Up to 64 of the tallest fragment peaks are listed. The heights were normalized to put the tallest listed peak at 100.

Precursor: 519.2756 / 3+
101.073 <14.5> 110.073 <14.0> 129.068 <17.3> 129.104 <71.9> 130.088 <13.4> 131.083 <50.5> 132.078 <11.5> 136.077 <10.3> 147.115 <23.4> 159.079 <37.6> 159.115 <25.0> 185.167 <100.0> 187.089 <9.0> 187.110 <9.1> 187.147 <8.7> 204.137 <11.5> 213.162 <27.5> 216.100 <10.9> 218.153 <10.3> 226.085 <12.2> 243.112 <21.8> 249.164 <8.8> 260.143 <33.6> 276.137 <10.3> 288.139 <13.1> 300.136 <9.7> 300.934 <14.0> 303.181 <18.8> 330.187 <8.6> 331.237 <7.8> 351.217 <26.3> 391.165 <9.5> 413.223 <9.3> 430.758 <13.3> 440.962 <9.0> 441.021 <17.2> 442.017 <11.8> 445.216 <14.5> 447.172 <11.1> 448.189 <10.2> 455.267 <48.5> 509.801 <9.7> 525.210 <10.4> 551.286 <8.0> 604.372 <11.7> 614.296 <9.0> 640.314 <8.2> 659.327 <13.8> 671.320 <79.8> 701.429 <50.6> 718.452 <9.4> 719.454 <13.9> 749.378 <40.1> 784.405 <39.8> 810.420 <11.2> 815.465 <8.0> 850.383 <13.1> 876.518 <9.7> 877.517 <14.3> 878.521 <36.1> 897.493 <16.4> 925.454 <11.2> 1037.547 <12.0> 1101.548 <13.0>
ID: LVNQGM[+15.9949]ILGSNHEK, probability 99%
Modified residues: oxidation on M6
Molecular formula: C65H110N20O22S
Monoisotopic mass: 1554.7824 Da
Backbone bonds with an ion: 8 of 13
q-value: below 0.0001
Neutral mass: 1554.805 Da
What each peak is:
101.073 <14.5> [imm. Q] 110.073 <14.0> [imm. H] 129.068 <17.3> [unknown] 129.104 <71.9> [y1-H2O] 130.088 <13.4> [y1-NH3] 131.083 <50.5> [unknown] 132.078 <11.5> [unknown] 136.077 <10.3> [unknown] 147.115 <23.4> [y1] 159.079 <37.6> [unknown] 159.115 <25.0> [unknown] 185.167 <100.0> [a2] 187.089 <9.0> [unknown] 187.110 <9.1> [unknown] 187.147 <8.7> [unknown] 204.137 <11.5> [unknown] 213.162 <27.5> [b2] 216.100 <10.9> [unknown] 218.153 <10.3> [unknown] 226.085 <12.2> [unknown] 243.112 <21.8> [unknown] 249.164 <8.8> [unknown] 260.143 <33.6> [unknown] 276.137 <10.3> [unknown] 288.139 <13.1> [unknown] 300.136 <9.7> [int NQG] 300.934 <14.0> [unknown] 303.181 <18.8> [unknown] 330.187 <8.6> [unknown] 331.237 <7.8> [unknown] 351.217 <26.3> [unknown] 391.165 <9.5> [unknown] 413.223 <9.3> [y3] 430.758 <13.3> [unknown] 440.962 <9.0> [unknown] 441.021 <17.2> [unknown] 442.017 <11.8> [unknown] 445.216 <14.5> [unknown] 447.172 <11.1> [int NQGM[+15.9949]] 448.189 <10.2> [unknown] 455.267 <48.5> [b4] 509.801 <9.7> [unknown] 525.210 <10.4> [unknown] 551.286 <8.0> [unknown] 604.372 <11.7> [unknown] 614.296 <9.0> [y5] 640.314 <8.2> [unknown] 659.327 <13.8> [b6] 671.320 <79.8> [y6] 701.429 <50.6> [unknown] 718.452 <9.4> [unknown] 719.454 <13.9> [unknown] 749.378 <40.1> [unknown] 784.405 <39.8> [y7] 810.420 <11.2> [unknown] 815.465 <8.0> [unknown] 850.383 <13.1> [unknown] 876.518 <9.7> [unknown] 877.517 <14.3> [unknown] 878.521 <36.1> [b9-CH4SO] 897.493 <16.4> [y8] 925.454 <11.2> [unknown] 1037.547 <12.0> [y10-CH4SO] 1101.548 <13.0> [y10]

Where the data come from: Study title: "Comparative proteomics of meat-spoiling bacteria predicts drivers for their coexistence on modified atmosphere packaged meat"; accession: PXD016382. Sample conditions: material: bacterial cells; medium: meat simulation medium; time: exponential growth phase. Peptides were produced with trypsin as the protease. Acquired on Q Exactive HF-X with HCD.